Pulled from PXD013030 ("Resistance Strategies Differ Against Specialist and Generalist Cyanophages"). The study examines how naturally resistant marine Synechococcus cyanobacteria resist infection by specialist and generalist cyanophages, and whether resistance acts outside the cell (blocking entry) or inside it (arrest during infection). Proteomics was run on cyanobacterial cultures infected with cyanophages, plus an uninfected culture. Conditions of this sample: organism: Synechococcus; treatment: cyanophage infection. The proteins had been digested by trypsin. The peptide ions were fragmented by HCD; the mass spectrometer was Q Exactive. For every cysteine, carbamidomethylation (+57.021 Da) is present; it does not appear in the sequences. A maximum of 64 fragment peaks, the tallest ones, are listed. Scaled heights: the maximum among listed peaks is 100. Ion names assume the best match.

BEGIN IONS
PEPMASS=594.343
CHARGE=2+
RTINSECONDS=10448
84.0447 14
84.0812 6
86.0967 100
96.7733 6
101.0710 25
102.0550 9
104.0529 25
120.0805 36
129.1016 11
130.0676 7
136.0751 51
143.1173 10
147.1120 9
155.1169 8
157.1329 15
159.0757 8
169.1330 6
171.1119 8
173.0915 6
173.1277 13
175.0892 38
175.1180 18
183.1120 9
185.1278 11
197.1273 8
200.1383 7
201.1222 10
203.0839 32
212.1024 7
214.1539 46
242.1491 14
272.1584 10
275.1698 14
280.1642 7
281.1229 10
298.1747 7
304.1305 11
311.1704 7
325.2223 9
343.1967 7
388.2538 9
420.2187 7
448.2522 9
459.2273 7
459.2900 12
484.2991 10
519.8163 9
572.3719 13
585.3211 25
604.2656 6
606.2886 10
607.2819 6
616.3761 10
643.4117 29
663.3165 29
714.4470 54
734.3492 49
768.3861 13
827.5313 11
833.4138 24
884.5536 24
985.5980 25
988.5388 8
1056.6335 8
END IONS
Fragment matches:
y1: 147.1120
y3: 275.1698
y4: 388.2538
y5: 459.2900
y6: 572.3719
y7: 643.4117
y8: 714.4470
y9: 827.5313
y10: 884.5536
y11: 985.5980
y12: 1056.6335
b2: 203.0839
b3: 304.1305
y1-H2O: 129.1016
y2-H2O: 200.1383
y2-NH3: 201.1222
y11-H2O^2: 484.2991
y12-H2O^2: 519.8163
a2: 175.0892
internal-GL-CO: 143.1173
internal-LA-CO: 157.1329
internal-TG: 159.0757
internal-GL: 171.1119
internal-AT: 173.0915
internal-LA: 185.1278
internal-GLA: 242.1491
internal-TGL: 272.1584
internal-ATGL: 343.1967
Imm-K-NH3: 84.0812
Imm-L/I: 86.0967
Imm-M: 104.0529
What it could be:
#1 MATGLAAIALGAK (0.99)
PTMs: none
Precursor neutral mass: 1186.671 Da
Order not fixed by the main ion series: G11-A12